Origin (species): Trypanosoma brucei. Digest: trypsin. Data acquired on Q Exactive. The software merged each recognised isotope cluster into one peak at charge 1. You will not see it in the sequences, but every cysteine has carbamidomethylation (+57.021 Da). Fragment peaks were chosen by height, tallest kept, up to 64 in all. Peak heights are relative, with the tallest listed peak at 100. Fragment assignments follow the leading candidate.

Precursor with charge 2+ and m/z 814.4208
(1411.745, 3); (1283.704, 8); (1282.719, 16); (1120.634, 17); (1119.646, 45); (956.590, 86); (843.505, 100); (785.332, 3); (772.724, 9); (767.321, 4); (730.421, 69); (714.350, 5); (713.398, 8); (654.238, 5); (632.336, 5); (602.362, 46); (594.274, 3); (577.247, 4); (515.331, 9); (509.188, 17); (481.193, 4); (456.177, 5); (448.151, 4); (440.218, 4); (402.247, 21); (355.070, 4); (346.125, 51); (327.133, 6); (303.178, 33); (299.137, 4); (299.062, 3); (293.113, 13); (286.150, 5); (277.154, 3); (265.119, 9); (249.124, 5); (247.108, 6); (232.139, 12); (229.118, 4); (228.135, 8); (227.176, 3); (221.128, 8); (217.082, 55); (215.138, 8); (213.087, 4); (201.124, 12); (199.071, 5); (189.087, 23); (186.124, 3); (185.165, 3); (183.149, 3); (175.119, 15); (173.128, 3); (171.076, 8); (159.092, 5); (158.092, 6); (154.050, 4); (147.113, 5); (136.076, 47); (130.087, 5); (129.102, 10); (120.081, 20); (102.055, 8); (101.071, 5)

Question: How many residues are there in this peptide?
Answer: The peptide has 14 residues.

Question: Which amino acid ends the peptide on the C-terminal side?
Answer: Arginine, i.e. R.

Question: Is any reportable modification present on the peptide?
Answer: Nope.

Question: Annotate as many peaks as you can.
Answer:
101.071 immonium Q
102.055 immonium E
136.076 immonium Y
158.092 y_1-NH3
173.128 internal-SL-CO
175.119 y_1
189.087 a_2
199.071 b_2-H2O
201.124 internal-SL
217.082 b_2
227.176 internal-LL
228.135 internal-VAG
232.139 y_2
265.119 internal-EY-CO
277.154 internal-YL
286.150 y_3-NH3
293.113 internal-EY
299.137 internal-YY-CO
303.178 y_3
327.133 internal-YY
346.125 b_3
402.247 y_4
440.218 internal-YYL
456.177 internal-EYY
481.193 a_4
509.188 b_4
515.331 y_5
602.362 y_6
654.238 b_5-H2O
713.398 y_7-NH3
730.421 y_7
767.321 b_6-H2O
785.332 b_6
843.505 y_8
956.590 y_9
1119.646 y_10
1282.719 y_11

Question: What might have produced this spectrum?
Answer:
1. SEEYYLLQSLVAGR (99%)

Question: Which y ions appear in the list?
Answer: y1, y2, y3, y4, y5, y6, y7, y8, y9, y10 and y11.

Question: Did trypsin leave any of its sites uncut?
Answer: No.

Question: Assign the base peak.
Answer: That peak, m/z 843.505, is y_8: the last 8 residues (LQSLVAGR), charge 1+.

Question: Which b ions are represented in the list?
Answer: b2, b3, b4 and b6.